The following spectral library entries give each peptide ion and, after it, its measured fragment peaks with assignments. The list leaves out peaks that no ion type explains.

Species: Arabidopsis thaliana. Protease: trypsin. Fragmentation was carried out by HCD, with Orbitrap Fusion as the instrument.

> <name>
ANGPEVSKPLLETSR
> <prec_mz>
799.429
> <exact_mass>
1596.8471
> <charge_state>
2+
|peak_mz|int|annotation|
|---|---|---|
|127.086|3|internal GP-CO|
|155.081|4|internal GP|
|227.103|10|internal PE|
|243.109|4|b3|
|284.123|10|internal GPE|
|326.171|6|internal PEV|
|363.198|6|y3|
|383.193|5|b8-H2O^2|
|451.195|4|b5-H2O|
|452.173|9|b5-NH3|
|492.247|6|y4|
|551.247|10|b6-NH3|
|605.325|4|y5|
|678.378|21|y12^2|
|697.876|4|y13-H2O^2|
|706.891|33|y13^2|
|718.405|5|y6|
|763.908|10|y14^2|
|790.423|14|precursor-H2O^2|
|790.919|19|precursor-NH3^2|
|815.461|100|y7|
|943.556|23|y8|
|1030.589|75|y9|
|1129.660|20|y10|
|1355.759|5|y12|
|1412.769|5|y13|
//
Assignment confidence: 99%

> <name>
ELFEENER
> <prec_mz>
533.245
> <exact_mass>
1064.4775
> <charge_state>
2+
|peak_mz|int|annotation|
|---|---|---|
|84.044|4|imm. E-H2O|
|86.096|11|imm. L/I|
|102.055|7|a1|
|120.081|100|imm. F|
|175.119|13|y1|
|215.139|70|a2|
|225.123|8|b2-H2O|
|233.165|4|internal LF-CO|
|241.082|1|internal EE-H2O|
|243.134|14|b2|
|249.123|14|internal FE-CO|
|259.092|2|internal EE|
|261.160|2|internal LF|
|277.118|17|internal FE|
|286.151|2|y2-H2O|
|287.135|1|y2-NH3|
|304.161|5|y2|
|372.192|6|b3-H2O|
|390.200|1|b3|
|401.178|3|y3-NH3|
|403.177|5|y6-H2O^2|
|403.671|1|y6-NH3^2|
|406.162|2|internal FEE|
|412.182|8|y6^2|
|418.204|21|y3|
|529.236|7|y4-H2O|
|530.220|3|y4-NH3|
|547.246|60|y4|
|658.278|19|y5-H2O|
|659.264|3|y5-NH3|
|676.288|77|y5|
|805.344|3|y6-H2O|
|823.356|86|y6|
|936.440|3|y7|
//
Assignment confidence: 99%

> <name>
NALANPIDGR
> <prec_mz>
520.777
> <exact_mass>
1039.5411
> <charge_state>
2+
|peak_mz|int|annotation|
|---|---|---|
|86.096|50|imm. L/I|
|87.055|8|a1|
|88.039|7|imm. D|
|157.134|8|internal AL-CO|
|158.092|71|a2|
|169.061|3|b2-NH3|
|175.119|13|y1|
|183.149|6|internal PI-CO|
|185.129|10|internal AL|
|186.087|57|b2|
|211.144|2|internal PI|
|215.114|3|y2-NH3|
|232.141|64|y2|
|271.177|7|a3|
|279.156|11|y5^2|
|281.161|9|b3-H2O|
|282.145|13|b3-NH3|
|283.141|3|internal ANP|
|299.172|59|b3|
|325.187|3|internal NPI|
|326.171|7|internal PID|
|330.141|2|y3-NH3|
|347.168|8|y3|
|370.210|6|b4|
|460.251|5|y4|
|539.294|3|y5-H2O|
|540.279|9|y5-NH3|
|557.305|88|y5|
|654.322|10|y6-NH3|
|671.347|58|y6|
|742.384|100|y7|
|855.468|46|y8|
//
Assignment confidence: 99%

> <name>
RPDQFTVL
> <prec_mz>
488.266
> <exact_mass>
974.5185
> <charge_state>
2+
|peak_mz|int|annotation|
|---|---|---|
|84.044|6|imm. Q-NH3|
|86.096|99|imm. L/I|
|120.080|58|imm. F|
|132.102|64|y1|
|173.128|11|internal TV-CO|
|201.123|10|internal TV|
|213.160|8|y2-H2O|
|231.170|32|y2|
|249.127|9|b4^2|
|254.161|13|b2|
|276.134|8|internal QF|
|364.180|73|b6-H2O^2|
|364.675|6|b6-NH3^2|
|369.189|37|b3|
|373.186|25|b6^2|
|480.225|5|b4-NH3|
|497.247|73|b4|
|644.316|49|b5|
|717.369|28|a6|
|727.353|100|b6-H2O|
|728.341|7|b6-NH3|
|745.363|96|b6|
|816.437|58|a7|
|826.414|5|b7-H2O|
|844.431|45|b7|
//
Assignment confidence: 99%

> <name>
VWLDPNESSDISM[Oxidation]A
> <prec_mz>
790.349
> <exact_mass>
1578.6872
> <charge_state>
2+
|peak_mz|int|annotation|
|---|---|---|
|173.092|22|y2-CH4SO|
|219.079|6|y2-H2O|
|237.090|43|y2|
|258.159|46|a2|
|260.124|20|y3-CH4SO|
|286.155|100|b2|
|324.122|56|y3|
|341.145|30|internal PNE|
|399.240|11|b3|
|415.197|16|internal WLD|
|428.179|12|internal PNES|
|437.208|5|y4|
|456.173|11|internal DPNE|
|514.266|18|b4|
|630.236|44|internal PNESSD|
|726.300|6|y7|
|854.405|15|b7|
|1002.434|13|y10-CH4SO|
|1066.433|13|y10|
|1143.493|25|b10|
|1256.577|6|b11|
//
Assignment confidence: 99%

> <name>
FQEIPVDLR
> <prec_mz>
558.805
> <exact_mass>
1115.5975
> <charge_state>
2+
|peak_mz|int|annotation|
|---|---|---|
|84.044|2|imm. E-H2O|
|86.096|6|imm. L/I|
|101.071|1|imm. Q|
|120.080|84|imm. F|
|158.093|1|y1-NH3|
|169.133|2|internal PV-CO|
|175.119|9|y1|
|197.127|2|internal PV|
|240.097|2|internal QE-H2O|
|248.139|3|a2|
|258.108|5|internal QE|
|259.107|18|b2-NH3|
|271.176|2|y2-NH3|
|276.134|51|b2|
|288.203|67|y2|
|300.179|10|y5^2|
|312.155|6|internal PVD|
|353.182|2|internal QEI-H2O|
|371.193|3|internal QEI|
|377.182|2|a3|
|386.203|1|y3-NH3|
|387.163|1|b3-H2O|
|388.150|7|b3-NH3|
|403.229|3|y3|
|405.176|41|b3|
|425.240|2|internal IPVD|
|476.264|7|y8-H2O^2|
|490.264|3|a4|
|501.233|2|b4-NH3|
|518.258|2|b4|
|581.342|1|y5-H2O|
|582.321|6|y5-NH3|
|599.349|100|y5|
|712.433|26|y6|
|823.465|7|y7-H2O|
|841.474|70|y7|
|952.504|9|y8-NH3|
|969.534|2|y8|
//
Assignment confidence: 99%